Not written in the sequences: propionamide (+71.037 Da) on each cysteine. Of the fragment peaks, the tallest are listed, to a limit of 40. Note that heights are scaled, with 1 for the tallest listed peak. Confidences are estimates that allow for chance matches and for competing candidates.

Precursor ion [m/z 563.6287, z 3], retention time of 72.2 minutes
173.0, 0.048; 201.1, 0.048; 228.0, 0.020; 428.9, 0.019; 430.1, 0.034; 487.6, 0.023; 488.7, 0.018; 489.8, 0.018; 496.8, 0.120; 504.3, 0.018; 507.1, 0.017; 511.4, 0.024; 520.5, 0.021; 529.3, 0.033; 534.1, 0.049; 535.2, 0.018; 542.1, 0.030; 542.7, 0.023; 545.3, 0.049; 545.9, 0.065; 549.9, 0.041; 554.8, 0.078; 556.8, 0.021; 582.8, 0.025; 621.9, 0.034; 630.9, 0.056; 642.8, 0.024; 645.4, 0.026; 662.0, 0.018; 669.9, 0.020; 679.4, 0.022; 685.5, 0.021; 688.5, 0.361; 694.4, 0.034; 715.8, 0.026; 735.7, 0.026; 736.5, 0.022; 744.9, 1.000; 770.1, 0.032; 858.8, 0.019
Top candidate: SLLDETGDVGAAVEKGK
Estimated confidence: 0.90
Runners-up: n/a
Mods: none | Elemental formula: C71H121N19O28 | Calculated monoisotopic mass: 1687.8628 Da | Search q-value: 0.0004 | Organism: Eubacterium maltosivorans | Order not fixed by the main ion series: S1-L2, E5-G7, D8-K17
What each peak is:
b2: 201.1
y10^2+: 487.6
y15^3+: 496.8
y13^2+: 630.9
y7-NH3: 685.5
y14^2+: 688.5
y15^2+: 744.9

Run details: Material from Eubacterium maltosivorans was analysed. Digestion of the proteins employed trypsin. Spectra were recorded on LTQ Orbitrap using CID fragmentation. MS2 resolution: low (0.5 m/z tolerance).